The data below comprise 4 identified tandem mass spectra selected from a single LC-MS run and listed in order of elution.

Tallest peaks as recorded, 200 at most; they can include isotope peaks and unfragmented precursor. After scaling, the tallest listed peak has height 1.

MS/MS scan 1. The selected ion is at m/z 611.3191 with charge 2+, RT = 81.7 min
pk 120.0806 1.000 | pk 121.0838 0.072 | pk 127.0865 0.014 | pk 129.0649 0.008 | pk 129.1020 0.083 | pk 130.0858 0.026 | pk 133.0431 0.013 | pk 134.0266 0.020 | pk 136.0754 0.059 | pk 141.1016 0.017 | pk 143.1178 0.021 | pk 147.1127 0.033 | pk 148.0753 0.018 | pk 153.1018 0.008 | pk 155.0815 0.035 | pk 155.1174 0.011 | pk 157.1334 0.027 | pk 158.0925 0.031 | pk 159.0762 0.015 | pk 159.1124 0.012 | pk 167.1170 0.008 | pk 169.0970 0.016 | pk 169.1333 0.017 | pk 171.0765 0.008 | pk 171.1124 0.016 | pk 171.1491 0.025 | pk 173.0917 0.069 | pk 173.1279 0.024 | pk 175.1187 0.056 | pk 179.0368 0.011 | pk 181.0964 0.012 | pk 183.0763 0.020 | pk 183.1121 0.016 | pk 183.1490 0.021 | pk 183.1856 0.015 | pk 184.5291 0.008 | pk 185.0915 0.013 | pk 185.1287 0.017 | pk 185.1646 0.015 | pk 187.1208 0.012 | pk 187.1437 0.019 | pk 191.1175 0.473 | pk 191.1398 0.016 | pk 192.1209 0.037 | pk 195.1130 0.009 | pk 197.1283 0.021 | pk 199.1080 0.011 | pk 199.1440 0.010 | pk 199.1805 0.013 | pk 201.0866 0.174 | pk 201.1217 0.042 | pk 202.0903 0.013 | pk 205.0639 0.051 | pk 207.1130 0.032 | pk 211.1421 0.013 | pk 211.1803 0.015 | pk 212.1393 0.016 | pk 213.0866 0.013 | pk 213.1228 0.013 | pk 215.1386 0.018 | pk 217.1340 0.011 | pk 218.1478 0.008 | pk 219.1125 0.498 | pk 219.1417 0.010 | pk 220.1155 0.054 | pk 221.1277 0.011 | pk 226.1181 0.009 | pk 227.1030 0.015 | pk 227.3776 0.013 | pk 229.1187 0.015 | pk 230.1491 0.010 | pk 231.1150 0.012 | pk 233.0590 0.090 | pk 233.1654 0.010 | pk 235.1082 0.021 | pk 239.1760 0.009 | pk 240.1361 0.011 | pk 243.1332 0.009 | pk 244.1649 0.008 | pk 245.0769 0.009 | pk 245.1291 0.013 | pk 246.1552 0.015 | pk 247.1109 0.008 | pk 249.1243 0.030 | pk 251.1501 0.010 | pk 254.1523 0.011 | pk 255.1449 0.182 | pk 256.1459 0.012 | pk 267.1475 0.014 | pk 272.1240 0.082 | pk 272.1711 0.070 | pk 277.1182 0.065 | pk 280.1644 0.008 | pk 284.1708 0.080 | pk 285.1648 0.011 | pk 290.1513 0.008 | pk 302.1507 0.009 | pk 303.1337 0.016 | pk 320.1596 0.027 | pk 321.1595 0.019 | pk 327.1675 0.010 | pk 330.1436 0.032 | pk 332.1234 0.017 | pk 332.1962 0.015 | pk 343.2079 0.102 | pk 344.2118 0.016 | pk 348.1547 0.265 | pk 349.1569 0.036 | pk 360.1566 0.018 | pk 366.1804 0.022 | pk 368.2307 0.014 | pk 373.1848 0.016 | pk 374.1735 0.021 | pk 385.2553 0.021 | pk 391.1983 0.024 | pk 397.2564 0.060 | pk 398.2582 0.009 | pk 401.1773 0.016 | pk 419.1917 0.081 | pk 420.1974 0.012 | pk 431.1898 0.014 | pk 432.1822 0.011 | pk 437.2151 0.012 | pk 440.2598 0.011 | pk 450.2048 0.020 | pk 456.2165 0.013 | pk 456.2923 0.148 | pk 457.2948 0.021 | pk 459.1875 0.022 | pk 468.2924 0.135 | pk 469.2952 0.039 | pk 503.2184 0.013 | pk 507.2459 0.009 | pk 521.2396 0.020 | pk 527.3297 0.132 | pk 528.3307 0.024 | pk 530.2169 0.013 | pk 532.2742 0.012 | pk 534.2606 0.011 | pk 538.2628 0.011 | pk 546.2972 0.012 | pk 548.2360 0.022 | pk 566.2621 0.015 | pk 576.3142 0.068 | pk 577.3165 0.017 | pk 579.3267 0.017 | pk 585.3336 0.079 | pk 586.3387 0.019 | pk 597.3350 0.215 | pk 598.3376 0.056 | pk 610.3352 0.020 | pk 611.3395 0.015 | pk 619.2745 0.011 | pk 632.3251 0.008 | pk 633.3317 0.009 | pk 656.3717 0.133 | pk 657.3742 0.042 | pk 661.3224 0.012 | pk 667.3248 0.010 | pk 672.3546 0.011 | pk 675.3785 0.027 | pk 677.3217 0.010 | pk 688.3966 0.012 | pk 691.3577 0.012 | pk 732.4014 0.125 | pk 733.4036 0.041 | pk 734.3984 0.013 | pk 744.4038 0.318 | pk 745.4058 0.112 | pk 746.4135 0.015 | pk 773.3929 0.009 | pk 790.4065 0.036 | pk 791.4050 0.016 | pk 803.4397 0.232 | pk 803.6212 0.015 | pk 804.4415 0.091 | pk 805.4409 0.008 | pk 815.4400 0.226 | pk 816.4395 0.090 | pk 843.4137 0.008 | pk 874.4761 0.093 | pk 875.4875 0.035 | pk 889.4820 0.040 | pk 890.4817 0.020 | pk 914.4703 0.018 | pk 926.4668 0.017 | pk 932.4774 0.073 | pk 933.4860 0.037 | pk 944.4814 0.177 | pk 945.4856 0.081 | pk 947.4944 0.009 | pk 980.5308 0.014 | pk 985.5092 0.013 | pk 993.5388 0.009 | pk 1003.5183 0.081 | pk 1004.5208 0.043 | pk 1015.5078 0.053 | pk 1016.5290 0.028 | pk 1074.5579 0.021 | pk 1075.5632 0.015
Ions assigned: y(2) +RA 246.16, y(3) +P 343.21, y(4) +I 456.29, y(5) +A 527.33, y(6) +E 656.37, y(7) +F 803.44, y(8) +A 874.48, y(9) +E 1003.52, y(10) +A 1074.56, b(2) +FA 219.11, b(3) +E 348.15, b(4) +A 419.19, b(5) +F 566.26, y(9)-H2O 985.51, b(3)-H2O 330.14, b(4)-H2O 401.18, a(2) 191.12, a(3) 320.16, a(4) 391.20, a(5) 538.26, int AI-CO 157.13, int AE-CO 173.09, int AE-H2O 183.08, int IP-CO 183.15, int AI 185.13, int AE 201.09, int IP 211.14, int FE-CO 249.12, int AEA 272.12, int FE 277.12, imm. F 120.08, imm. F iso1 121.08, a(2) iso1 192.12, int AE iso1 202.09, b(2) iso1 220.12, y(3) iso1 344.21, b(3) iso1 349.16, b(4) iso1 420.20, y(4) iso1 457.29, y(5) iso1 528.33, y(6) iso1 657.37, y(7) iso1 804.44, y(7) iso2 805.44, y(9) iso1 1004.52, y(10) iso1 1075.56
Top candidate: FAEAFEAIPRA 99%
Monoisotopic mass: 1220.6190 Da; Intensity explained: 49%; Backbone bonds with an ion: 9 of 10; From protein: T-complex protein 1 subunit theta (CCT8, P50990); Observed mass: 1220.624 Da

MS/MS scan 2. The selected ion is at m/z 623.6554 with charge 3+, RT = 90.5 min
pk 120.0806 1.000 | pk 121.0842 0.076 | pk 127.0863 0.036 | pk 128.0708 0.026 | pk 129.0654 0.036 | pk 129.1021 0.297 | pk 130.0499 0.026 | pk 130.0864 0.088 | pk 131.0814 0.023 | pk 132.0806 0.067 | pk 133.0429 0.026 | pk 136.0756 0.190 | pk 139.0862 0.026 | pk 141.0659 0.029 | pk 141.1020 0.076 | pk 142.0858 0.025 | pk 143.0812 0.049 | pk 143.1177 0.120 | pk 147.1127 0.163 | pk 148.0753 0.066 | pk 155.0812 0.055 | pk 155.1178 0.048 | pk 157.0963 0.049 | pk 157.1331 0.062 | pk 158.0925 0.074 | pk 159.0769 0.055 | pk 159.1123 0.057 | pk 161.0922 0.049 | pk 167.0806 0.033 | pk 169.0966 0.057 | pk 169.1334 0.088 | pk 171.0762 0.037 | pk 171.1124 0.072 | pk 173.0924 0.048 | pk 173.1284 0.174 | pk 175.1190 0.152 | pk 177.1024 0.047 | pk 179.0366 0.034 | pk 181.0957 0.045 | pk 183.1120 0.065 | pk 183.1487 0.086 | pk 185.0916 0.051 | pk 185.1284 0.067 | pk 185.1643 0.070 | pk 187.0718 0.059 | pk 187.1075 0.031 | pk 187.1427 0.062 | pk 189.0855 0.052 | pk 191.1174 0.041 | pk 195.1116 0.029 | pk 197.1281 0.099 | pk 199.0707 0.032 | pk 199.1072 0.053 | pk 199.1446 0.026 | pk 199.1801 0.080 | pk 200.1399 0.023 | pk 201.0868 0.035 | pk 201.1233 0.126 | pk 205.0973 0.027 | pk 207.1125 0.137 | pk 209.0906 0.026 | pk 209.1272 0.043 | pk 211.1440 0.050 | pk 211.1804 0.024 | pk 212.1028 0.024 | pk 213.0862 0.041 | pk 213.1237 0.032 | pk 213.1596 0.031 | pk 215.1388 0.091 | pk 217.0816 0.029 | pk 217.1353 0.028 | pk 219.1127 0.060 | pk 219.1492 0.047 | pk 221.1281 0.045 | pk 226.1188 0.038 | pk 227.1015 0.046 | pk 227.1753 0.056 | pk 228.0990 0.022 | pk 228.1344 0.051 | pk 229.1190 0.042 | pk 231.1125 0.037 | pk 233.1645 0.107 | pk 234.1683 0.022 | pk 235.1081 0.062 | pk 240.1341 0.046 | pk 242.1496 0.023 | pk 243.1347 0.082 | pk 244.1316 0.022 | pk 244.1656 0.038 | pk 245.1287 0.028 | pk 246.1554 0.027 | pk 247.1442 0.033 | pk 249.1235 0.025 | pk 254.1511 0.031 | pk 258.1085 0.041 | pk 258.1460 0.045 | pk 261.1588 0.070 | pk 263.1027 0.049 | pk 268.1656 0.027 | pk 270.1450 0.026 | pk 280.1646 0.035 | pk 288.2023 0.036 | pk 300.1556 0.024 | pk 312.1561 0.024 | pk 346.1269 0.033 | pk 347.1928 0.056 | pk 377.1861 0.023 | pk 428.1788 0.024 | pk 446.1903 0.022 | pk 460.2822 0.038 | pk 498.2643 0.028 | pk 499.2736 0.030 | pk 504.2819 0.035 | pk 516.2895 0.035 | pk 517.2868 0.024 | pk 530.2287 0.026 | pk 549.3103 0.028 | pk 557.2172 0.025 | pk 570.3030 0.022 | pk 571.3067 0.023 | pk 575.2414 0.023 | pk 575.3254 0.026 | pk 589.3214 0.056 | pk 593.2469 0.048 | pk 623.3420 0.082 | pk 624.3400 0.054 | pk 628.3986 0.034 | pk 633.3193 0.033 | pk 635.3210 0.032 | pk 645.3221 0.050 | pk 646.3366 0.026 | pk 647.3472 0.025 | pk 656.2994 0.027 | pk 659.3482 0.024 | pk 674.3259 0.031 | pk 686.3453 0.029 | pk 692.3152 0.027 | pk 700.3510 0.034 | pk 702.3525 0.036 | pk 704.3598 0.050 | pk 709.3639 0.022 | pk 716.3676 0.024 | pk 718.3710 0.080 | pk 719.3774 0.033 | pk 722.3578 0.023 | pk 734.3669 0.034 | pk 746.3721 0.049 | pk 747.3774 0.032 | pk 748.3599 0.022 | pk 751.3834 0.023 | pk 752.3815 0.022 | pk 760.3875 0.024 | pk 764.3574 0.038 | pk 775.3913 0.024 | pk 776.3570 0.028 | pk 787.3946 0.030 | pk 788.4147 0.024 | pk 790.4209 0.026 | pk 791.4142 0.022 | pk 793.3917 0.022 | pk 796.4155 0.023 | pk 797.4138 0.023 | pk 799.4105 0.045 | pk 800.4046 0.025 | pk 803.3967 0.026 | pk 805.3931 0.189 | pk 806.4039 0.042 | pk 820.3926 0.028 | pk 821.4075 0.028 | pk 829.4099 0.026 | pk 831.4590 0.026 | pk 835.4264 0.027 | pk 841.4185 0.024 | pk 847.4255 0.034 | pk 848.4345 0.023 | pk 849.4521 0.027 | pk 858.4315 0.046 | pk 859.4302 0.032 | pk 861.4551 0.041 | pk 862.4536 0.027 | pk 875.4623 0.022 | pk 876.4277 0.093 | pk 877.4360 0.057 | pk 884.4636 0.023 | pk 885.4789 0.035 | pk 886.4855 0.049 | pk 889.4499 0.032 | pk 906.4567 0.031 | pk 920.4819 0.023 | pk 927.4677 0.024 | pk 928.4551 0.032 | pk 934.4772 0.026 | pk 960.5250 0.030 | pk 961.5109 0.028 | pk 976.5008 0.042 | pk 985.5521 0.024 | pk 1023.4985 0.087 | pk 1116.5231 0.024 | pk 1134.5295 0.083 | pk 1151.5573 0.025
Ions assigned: y(1) +K 147.11, y(3) +AE 347.19, y(4) +L 460.28, y(5) +E 589.32, y(7) +SQ(+0.98) 805.39, y(8) +A 876.43, y(9) +F 1023.50, b(2) +IT 215.14, b(7) 718.37, y(1)-H2O 129.10, y(1)-NH3 130.09, y(2)-H2O 258.15, y(5)-H2O 571.31, y(6)-H2O 700.35, b(2)-H2O 197.13, b(3)-H2O 254.15, b(8)-NH3 829.41, a(2) 187.14, a(3) 244.17, int GEA 258.11, int SQ(+0.98)E 346.13, imm. F 120.08, imm. F iso1 121.08, b(7) iso1 719.38, y(8) iso1 877.44
Top candidate: ITGEAFVQFASQ(+0.98)ELAEK 99%
Monoisotopic mass: 1867.9204 Da; Intensity explained: 28%; Backbone bonds with an ion: 9 of 16; From protein: Heterogeneous nuclear ribonucleoprotein F (HNRNPF, P52597); Observed mass: 1867.944 Da

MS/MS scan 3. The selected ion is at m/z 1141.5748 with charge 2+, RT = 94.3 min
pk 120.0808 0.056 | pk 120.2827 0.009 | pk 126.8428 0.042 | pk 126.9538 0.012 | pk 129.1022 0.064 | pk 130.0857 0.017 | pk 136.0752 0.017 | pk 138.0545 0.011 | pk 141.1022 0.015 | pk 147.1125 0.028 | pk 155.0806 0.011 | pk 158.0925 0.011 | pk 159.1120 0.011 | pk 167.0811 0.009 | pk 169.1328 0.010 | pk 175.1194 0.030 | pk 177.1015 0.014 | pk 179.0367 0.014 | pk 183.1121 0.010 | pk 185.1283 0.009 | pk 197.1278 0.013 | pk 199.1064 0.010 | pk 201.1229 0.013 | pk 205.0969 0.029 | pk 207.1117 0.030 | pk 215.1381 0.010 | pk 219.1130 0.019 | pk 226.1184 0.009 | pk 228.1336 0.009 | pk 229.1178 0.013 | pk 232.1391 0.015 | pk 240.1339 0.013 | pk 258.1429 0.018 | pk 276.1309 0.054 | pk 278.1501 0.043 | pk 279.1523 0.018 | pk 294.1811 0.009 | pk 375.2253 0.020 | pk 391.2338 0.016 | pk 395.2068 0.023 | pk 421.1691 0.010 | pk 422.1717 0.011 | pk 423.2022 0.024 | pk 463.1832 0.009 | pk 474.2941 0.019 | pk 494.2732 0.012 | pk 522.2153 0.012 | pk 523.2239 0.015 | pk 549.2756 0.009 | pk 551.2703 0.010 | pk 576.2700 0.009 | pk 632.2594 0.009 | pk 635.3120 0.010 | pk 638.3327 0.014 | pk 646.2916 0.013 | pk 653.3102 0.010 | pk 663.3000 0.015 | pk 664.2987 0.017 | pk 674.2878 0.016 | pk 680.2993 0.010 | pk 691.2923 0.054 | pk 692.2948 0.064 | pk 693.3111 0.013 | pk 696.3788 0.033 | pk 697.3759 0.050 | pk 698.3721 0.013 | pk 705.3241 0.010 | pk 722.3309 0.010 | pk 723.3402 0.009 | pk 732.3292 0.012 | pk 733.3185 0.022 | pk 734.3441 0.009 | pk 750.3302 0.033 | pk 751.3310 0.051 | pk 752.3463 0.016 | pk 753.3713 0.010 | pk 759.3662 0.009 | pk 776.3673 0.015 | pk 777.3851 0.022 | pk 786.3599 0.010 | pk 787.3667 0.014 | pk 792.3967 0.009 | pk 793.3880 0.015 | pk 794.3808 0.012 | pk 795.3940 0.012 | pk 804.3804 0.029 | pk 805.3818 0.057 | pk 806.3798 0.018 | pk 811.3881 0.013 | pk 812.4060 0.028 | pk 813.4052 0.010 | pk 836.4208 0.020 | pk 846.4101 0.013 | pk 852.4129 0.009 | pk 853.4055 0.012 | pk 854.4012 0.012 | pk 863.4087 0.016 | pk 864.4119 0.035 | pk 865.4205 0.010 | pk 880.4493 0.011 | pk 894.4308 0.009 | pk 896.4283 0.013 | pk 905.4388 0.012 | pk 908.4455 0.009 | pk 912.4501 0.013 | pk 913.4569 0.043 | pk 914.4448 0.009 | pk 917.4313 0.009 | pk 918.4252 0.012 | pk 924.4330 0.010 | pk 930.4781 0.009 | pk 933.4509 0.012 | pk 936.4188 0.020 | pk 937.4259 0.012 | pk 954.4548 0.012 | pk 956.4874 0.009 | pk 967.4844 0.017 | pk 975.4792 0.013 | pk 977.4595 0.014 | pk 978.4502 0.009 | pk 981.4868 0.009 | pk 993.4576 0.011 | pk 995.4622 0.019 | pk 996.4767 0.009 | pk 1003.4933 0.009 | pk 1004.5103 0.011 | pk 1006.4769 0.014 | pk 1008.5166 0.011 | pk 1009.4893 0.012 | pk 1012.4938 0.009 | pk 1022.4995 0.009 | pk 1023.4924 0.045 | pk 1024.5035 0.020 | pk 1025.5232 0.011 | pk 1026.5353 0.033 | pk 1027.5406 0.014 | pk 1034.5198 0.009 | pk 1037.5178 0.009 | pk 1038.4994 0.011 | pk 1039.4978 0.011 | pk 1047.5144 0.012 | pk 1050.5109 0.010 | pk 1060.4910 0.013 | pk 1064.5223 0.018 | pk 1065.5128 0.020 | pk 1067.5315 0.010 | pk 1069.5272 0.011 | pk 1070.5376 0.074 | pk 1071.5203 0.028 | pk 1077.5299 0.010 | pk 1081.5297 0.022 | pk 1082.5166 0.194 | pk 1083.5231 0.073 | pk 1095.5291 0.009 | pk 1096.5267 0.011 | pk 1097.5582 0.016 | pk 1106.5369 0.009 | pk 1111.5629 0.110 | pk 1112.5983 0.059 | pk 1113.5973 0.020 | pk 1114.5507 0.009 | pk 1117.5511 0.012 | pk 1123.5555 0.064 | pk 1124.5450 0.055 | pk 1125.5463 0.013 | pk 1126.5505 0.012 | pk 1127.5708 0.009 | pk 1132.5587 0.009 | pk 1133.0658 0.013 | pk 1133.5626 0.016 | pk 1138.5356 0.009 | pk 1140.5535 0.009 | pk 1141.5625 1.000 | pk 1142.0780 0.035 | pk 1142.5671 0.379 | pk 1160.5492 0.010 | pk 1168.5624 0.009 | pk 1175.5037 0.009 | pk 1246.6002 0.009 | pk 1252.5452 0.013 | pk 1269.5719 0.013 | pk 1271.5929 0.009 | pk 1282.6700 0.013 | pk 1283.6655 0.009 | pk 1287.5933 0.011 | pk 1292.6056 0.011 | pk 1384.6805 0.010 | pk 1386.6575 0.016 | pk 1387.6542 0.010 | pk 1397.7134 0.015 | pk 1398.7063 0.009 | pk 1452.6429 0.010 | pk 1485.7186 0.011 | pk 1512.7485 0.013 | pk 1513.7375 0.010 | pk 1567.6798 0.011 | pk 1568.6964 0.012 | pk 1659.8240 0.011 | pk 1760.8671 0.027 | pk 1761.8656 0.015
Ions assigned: y(1) +K 147.11, y(3) +VQ(+0.98) 375.23, y(4) +V 474.29, y(12) 1397.71, y(13) +D 1512.75, y(14) +F 1659.82, y(15) +T 1760.87, y(16)^2 +V 930.48, b(2) +GF 205.10, b(3) +A 276.13, b(4) +F 423.20, b(11) 1252.55, b(13) +TV 1452.64, b(14) +D 1567.68, b(17)^2 +KIV 954.45, y(1)-H2O 129.10, y(1)-NH3 130.09, y(2)-H2O 258.14, b(16)-NH3^2 896.43, b(18)-NH3^2 995.46, a(2) 177.10, a(4) 395.21, p-H2O^2 1132.56, p^2 1141.56, imm. F 120.08, p-H2O^2 iso1 1133.07, p-H2O^2 iso2 1133.56, y(12) iso1 1398.71, b(14) iso1 1568.70, y(15) iso1 1761.87
Top candidate: GFAFVTFDDHDTVDKIVVQ(+0.98)K 90%
Monoisotopic mass: 2281.1267 Da; Intensity explained: 31%; Backbone bonds with an ion: 13 of 19; From protein: Heterogeneous nuclear ribonucleoprotein A3 (HNRNPA3, P51991); Observed mass: 2281.135 Da

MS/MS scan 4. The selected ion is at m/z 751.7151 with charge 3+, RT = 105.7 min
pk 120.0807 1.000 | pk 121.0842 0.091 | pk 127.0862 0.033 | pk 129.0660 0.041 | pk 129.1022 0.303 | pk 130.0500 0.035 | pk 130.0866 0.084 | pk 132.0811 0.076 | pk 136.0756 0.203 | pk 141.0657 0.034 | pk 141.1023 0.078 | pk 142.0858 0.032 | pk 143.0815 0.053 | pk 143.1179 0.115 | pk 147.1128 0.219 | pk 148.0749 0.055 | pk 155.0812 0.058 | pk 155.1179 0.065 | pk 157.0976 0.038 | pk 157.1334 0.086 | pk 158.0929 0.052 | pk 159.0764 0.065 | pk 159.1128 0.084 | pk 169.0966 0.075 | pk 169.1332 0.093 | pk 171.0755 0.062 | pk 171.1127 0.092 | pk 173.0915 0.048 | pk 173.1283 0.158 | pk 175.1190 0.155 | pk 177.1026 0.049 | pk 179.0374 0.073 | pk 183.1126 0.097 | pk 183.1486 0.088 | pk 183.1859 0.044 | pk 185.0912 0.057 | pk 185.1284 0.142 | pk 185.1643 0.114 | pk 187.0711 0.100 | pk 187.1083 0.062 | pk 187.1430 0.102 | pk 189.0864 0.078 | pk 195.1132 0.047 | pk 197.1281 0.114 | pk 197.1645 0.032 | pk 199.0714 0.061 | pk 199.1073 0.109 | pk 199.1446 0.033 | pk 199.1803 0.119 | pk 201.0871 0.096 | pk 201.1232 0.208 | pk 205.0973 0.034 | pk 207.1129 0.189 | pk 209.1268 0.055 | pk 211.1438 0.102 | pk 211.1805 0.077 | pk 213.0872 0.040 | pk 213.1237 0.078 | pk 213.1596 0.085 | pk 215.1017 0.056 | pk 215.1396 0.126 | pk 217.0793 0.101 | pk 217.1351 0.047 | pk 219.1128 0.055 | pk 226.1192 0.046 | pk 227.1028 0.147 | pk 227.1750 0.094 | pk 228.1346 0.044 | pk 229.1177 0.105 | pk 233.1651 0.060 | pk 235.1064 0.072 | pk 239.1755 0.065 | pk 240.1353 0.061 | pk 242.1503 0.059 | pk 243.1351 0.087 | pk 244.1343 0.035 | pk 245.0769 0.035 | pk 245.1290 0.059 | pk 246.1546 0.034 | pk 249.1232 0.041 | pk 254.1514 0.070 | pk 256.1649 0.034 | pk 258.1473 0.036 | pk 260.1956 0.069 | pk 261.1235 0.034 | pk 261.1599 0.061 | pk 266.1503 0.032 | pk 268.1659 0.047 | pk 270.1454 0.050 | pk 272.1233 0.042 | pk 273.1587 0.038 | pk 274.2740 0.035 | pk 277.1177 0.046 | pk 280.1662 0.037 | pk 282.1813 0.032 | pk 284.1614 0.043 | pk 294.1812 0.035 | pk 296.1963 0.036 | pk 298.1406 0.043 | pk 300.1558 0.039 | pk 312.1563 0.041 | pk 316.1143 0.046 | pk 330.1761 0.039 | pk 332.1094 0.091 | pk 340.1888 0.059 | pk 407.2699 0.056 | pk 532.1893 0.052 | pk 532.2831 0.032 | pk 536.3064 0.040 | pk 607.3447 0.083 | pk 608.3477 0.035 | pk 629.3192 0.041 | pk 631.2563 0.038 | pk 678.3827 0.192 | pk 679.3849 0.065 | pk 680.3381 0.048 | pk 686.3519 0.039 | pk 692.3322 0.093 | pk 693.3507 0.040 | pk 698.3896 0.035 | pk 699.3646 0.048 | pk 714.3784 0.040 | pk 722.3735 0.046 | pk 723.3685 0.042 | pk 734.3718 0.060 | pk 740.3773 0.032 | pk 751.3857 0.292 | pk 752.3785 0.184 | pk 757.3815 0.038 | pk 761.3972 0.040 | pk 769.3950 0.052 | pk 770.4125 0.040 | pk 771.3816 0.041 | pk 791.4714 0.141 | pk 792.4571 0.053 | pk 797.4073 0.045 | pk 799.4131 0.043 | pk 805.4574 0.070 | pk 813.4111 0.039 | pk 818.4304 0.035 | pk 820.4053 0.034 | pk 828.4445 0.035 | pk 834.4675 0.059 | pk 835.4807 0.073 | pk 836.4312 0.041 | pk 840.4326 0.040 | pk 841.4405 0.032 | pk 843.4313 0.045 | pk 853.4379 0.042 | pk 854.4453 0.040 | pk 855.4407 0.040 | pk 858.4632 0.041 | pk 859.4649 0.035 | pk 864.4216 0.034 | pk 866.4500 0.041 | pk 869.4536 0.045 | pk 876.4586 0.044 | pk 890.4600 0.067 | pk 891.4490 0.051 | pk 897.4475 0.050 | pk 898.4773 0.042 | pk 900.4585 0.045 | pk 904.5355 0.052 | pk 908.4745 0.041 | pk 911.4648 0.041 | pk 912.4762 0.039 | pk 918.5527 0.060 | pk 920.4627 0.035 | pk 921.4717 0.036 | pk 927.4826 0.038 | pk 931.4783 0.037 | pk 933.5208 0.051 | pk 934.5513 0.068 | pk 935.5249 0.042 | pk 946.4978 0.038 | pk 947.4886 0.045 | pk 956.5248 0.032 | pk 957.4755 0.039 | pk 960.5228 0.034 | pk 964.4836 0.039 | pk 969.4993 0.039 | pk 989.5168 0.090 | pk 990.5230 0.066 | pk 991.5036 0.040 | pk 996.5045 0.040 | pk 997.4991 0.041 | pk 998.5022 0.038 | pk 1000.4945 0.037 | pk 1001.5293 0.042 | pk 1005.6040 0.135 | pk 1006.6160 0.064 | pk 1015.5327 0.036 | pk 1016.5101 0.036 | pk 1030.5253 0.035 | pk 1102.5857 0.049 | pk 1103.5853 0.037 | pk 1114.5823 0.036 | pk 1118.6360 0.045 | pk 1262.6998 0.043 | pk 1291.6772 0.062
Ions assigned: y(1) +K 147.11, y(2) +L 260.20, y(3) +F 407.27, y(4) +E 536.31, y(5) +A 607.34, y(6) +A 678.38, y(7) +L 791.47, y(8) +L 904.54, y(9) +T 1005.60, b(2) +SQ(+0.98) 217.08, b(3) +D 332.11, b(5) +AE 532.19, b(6) +V 631.26, y(1)-H2O 129.10, y(1)-NH3 130.09, b(2)-H2O 199.07, a(2) 189.09, int LAA 256.16, int VGD 272.12, int AEV 300.16, int Q(+0.98)DA 316.11, imm. F 120.08, imm. F iso1 121.08, y(5) iso1 608.35, y(6) iso1 679.38, y(9) iso1 1006.62
Top candidate: SQ(+0.98)DAEVGDGTTSVTLLAAEFLK 95%
Monoisotopic mass: 2252.1060 Da; Intensity explained: 24%; Backbone bonds with an ion: 13 of 21; From protein: T-complex protein 1 subunit eta (CCT7, Q99832); Observed mass: 2252.123 Da

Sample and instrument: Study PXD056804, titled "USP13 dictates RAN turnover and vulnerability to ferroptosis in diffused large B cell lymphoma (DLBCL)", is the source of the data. Source species: Homo sapiens. The study sought substrates of the deubiquitinase USP13, which is implicated in diffuse large B cell lymphoma. HEK293T cells were transfected with empty vector or a USP13 plasmid, and label-free LC-MS/MS was used to find proteins upregulated by USP13 overexpression and proteins co-immunoprecipitated with USP13. Two replicate runs per condition are included. Sample conditions: strain: HEK293T; material: cells; genotype: USP13 overexpression; medium: DMEM with 10% fetal bovine serum; time: 48 h after transfection. The peptides come from proteins digested with trypsin. MS instrument: Q Exactive | fragmentation: HCD.